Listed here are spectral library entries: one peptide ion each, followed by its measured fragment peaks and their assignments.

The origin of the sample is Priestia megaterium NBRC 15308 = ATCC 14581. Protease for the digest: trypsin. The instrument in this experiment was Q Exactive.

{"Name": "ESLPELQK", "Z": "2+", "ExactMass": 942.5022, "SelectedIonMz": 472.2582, "MZ": [67.505,67.508,67.511,67.514,70.066,72.081,84.045,84.081,86.097,101.071,102.055,112.087,115.087,120.081,126.055,129.102,129.111,130.086,136.075,140.081,143.118,147.113,155.119,158.092,159.091,171.076,171.112,173.128,175.119,181.060,189.087,199.071,199.108,200.108,201.123,215.139,217.082,226.517,227.102,240.134,242.148,255.145,257.161,258.144,272.170,275.170,298.674,332.388,340.187,371.194,388.255,486.251,517.296,526.283,614.349,662.038], "I": [6.7,1.6,1.8,1.3,26.9,28.5,8.1,14.7,100.0,2.4,5.0,2.6,2.8,18.0,3.1,13.5,1.1,10.1,3.0,2.3,7.4,11.0,1.6,1.0,1.0,5.2,3.9,3.3,7.8,5.0,3.1,9.7,4.4,1.6,1.5,1.2,1.5,1.1,10.5,1.7,2.9,12.1,1.7,2.8,1.8,2.0,1.2,1.0,5.3,1.2,5.5,1.4,2.5,1.1,21.4,1.4], "assignment": ["","","","","immonium P","","immonium E-18","immonium K-17","immonium L/I","immonium Q","a1","","","","","y1-18","","y1-17","","","","y1","","","","","","SL-28 internal","","","a2","b2-18","PE-28 internal","","SL internal","","b2","","PE internal","","LQ internal","","y2-18","y2-17","","y2","y5-18^2","","LPE internal","ELQ internal","y3","","y4","","y5",""]}
Probability: 99%

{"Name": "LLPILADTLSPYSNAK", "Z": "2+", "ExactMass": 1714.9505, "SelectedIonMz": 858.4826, "MZ": [120.081,129.102,130.086,136.076,147.113,183.149,185.129,199.180,203.066,209.092,211.144,218.150,226.119,227.175,228.172,229.119,233.130,235.108,244.092,244.130,261.122,282.181,295.235,300.155,315.167,324.228,330.145,332.124,332.193,348.155,357.176,367.271,384.189,395.266,401.207,402.200,409.317,419.225,437.313,462.195,505.242,508.351,510.292,516.214,533.236,582.293,593.334,620.269,661.331,662.315,679.341,737.305,748.360,749.352,766.373,879.455,911.433,980.505,1030.419,1077.520,1095.530,1148.569,1166.567,1279.652], "I": [36.6,16.6,5.8,6.8,7.2,100.0,3.4,24.7,2.3,2.2,70.8,5.5,3.9,19.1,3.4,3.1,5.0,3.0,3.5,3.4,4.7,3.2,4.5,2.3,3.0,45.4,3.4,2.8,7.4,6.0,3.5,3.7,2.4,11.4,3.1,5.6,5.7,20.1,6.7,4.7,2.5,3.8,9.4,2.6,7.2,4.4,3.7,3.2,2.7,9.0,50.2,2.7,4.3,3.1,32.3,9.6,2.2,13.0,3.1,2.5,15.7,2.1,16.1,12.5], "assignment": ["","y1-18","y1-17","immonium Y","y1","LP-28 internal","LA internal","a2","","","LP internal","y2","","b2","","","PY-28 internal","","","","PY internal","","","LAD internal","y3-17","b3","SPY-18 internal","","y3","SPY internal","","","","PILA internal","","y4-17","a4","y4","b4","PYSN internal","","","PILAD internal","","PYSNA internal","y5","","","y6-18","y6-17","y6","","y7-18","y7-17","y7","y8","","y9","","y10-18","y10","","y11","y12"]}
Probability: 99%

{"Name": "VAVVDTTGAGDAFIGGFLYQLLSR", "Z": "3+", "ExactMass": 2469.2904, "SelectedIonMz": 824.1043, "MZ": [171.113,171.149,175.119,177.102,205.097,225.160,228.133,233.164,244.092,244.140,245.124,249.159,261.159,262.119,262.150,270.181,272.158,292.129,301.116,314.171,316.150,318.181,341.255,347.208,355.233,358.208,369.174,369.249,375.238,384.149,385.206,405.213,428.178,455.189,471.291,473.201,486.242,488.319,569.295,598.366,599.360,602.257,616.378,650.346,668.364,697.350,715.363,762.405,770.334,779.440,796.422,814.425,875.495,892.524,986.475,1039.600,1057.517,1096.615,1136.608,1153.636,1186.556,1204.588,1266.722,1414.769], "I": [22.9,3.3,20.6,3.7,2.2,12.5,4.1,9.5,3.8,2.2,7.9,3.3,3.3,7.9,52.1,22.8,3.8,12.1,2.1,2.7,2.1,2.8,2.9,7.5,2.5,2.4,2.8,4.7,18.6,2.9,3.6,12.1,2.7,3.7,2.1,2.7,4.2,25.7,3.7,4.9,6.1,2.3,27.6,2.2,2.3,2.4,2.1,2.3,2.6,82.4,2.4,4.4,2.2,35.9,6.0,13.6,9.8,32.9,4.0,100.0,3.7,5.7,20.0,2.8], "assignment": ["b2","","y1","GF-28 internal","GF internal","","IGG internal","FI-28 internal","AGD internal","y2-18","y2-17","","FI internal","GGF internal","y2","b3","","YQ internal","GAGD internal","VVD internal","VDT internal","FIG internal","a4","","QLL internal","y3-17","","b4","y3","","AVVD internal","LYQ internal","","","y4-17","","","y4","","y5-18","","","y5","","b7-18","","","","","y6","b9-18","b9","y7-17","y7","b11","y8","b12","y9","y10-17","y10","","b13","y11",""]}
Probability: 99%

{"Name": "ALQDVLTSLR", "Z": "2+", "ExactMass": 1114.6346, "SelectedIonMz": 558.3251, "MZ": [84.045,84.081,86.097,101.071,102.055,104.053,115.054,115.087,120.081,129.102,130.065,130.086,132.081,135.081,136.076,143.118,147.113,157.133,158.092,159.092,170.060,170.096,173.128,175.119,181.061,185.128,185.165,186.123,187.108,198.088,201.123,204.134,215.103,216.102,225.102,226.082,227.066,229.097,242.151,244.092,253.096,271.107,271.179,278.070,288.135,298.141,299.102,303.202,316.128,325.151,343.161,375.235,385.207,396.120,414.130,473.309,476.283,485.200,498.295,586.392,589.366,688.433,803.464,913.508], "I": [25.7,13.7,100.0,32.9,2.7,3.5,3.1,2.4,6.4,17.7,21.5,7.0,16.1,3.2,5.2,3.8,5.7,62.3,6.2,41.4,36.9,2.4,5.5,17.1,2.8,15.2,5.4,3.9,3.7,3.9,5.2,13.5,4.5,24.9,12.8,9.5,6.2,2.8,2.5,12.0,5.5,8.5,3.2,6.5,2.9,3.1,9.1,7.4,2.9,2.6,4.0,10.3,5.2,4.8,3.1,6.2,29.4,3.7,2.3,3.9,27.3,12.5,8.6,20.5], "assignment": ["immonium Q-17","","immonium L/I","immonium Q","","","","","","","","","","","","","","a2","y1-17","","","","SL-28 internal","y1","","b2","","","DV-28 internal","","SL internal","","DV internal","","","","","","LQ internal","QD internal","","","y2-17","","","","","","","","QDV internal","y3","","","","","y4","","","","y5","y6","y7","y8-18"]}
Probability: 99%

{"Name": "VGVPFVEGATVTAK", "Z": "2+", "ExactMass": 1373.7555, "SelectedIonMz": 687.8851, "MZ": [120.081,129.102,130.086,147.113,157.097,169.133,183.113,197.128,201.123,211.144,212.103,217.133,218.151,219.149,229.117,245.128,247.144,254.149,256.165,262.154,284.160,311.171,312.152,316.202,319.197,323.134,329.182,341.145,344.196,355.196,373.222,394.208,401.218,412.221,418.266,422.202,430.232,440.213,445.246,458.223,465.245,472.292,473.238,483.255,497.245,500.286,519.313,523.250,539.285,541.261,590.349,594.286,601.298,612.296,629.358,647.372,684.334,758.403,776.414,783.400,857.472,875.482,1022.550,1119.604], "I": [16.0,12.9,5.6,9.8,12.5,4.1,1.8,2.6,3.6,8.9,2.4,100.0,3.5,8.8,2.6,79.0,2.8,4.3,2.9,2.4,1.9,2.9,1.8,2.4,24.8,3.4,2.0,4.7,18.9,2.1,1.8,2.3,3.7,3.3,6.5,3.1,2.1,7.3,2.2,2.2,2.2,2.0,6.2,3.3,1.8,2.6,8.0,4.4,2.1,4.7,4.4,4.1,3.1,3.6,1.7,33.8,4.8,11.0,37.9,2.4,3.0,47.8,18.2,14.8], "assignment": ["immonium F","a2","y1-17","y1","b2","VP-28 internal","","VP internal","y2-17","","","PF-28 internal","y2","FV-28 internal","VE internal","PF internal","FV internal","GVP internal","b3","","","","","","y3","","GATV internal","","VPF internal","","","","GVPF internal","","y4","","","","","","","a5","PFVE internal","","","b5","y5","","","","y6","","PFVEGA internal","","y7-18","y7","","y8-18","y8","","y9-18","y9","y10","y11"]}
Probability: 99%